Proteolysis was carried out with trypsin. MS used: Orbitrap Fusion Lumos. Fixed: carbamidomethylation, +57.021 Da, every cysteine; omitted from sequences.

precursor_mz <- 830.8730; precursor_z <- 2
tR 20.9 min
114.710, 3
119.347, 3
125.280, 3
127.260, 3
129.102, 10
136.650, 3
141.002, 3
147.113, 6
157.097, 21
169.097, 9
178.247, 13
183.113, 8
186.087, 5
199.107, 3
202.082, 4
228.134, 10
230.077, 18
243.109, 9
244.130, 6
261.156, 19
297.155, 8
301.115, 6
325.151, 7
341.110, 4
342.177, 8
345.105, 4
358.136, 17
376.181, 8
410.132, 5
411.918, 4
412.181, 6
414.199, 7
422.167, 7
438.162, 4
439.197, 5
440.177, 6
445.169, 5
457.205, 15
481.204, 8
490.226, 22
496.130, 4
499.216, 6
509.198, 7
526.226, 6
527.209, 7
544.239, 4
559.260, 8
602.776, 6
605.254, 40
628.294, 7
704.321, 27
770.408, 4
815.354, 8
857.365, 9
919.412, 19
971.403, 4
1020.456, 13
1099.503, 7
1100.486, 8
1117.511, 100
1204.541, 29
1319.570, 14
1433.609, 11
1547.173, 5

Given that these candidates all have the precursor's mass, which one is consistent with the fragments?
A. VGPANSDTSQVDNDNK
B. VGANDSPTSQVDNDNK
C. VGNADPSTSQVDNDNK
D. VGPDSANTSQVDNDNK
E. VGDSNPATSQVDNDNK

Best fit: B
Series b and y, matched ions: 9 for A, 19 for B, 14 for C, 9 for D and 9 for E.

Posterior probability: 99%
Peak labels: 129.102 -> a2, 147.113 -> y1, 157.097 -> b2, 186.087 -> int. AN, 199.107 -> int. PT, 202.082 -> int. ND-CO, 228.134 -> b3, 230.077 -> int. ND, 243.109 -> int. GAN, 244.130 -> y2-NH3, 261.156 -> y2, 301.115 -> int. AND, 325.151 -> b4-NH3, 342.177 -> b4, 345.105 -> int. DND, 358.136 -> int. GAND, 376.181 -> y3, 414.199 -> int. PTSQ, 439.197 -> b5-H2O, 440.177 -> b5-NH3, 457.205 -> b5, 490.226 -> y4, 526.226 -> b6-H2O, 527.209 -> b6-NH3, 544.239 -> b6, 559.260 -> y10++, 602.776 -> y11++, 605.254 -> y5, 628.294 -> int. PTSQVD, 704.321 -> y6, 815.354 -> y7-NH3, 919.412 -> y8, 1020.456 -> y9, 1099.503 -> y10-H2O, 1100.486 -> y10-NH3, 1117.511 -> y10, 1204.541 -> y11, 1319.570 -> y12, 1433.609 -> y13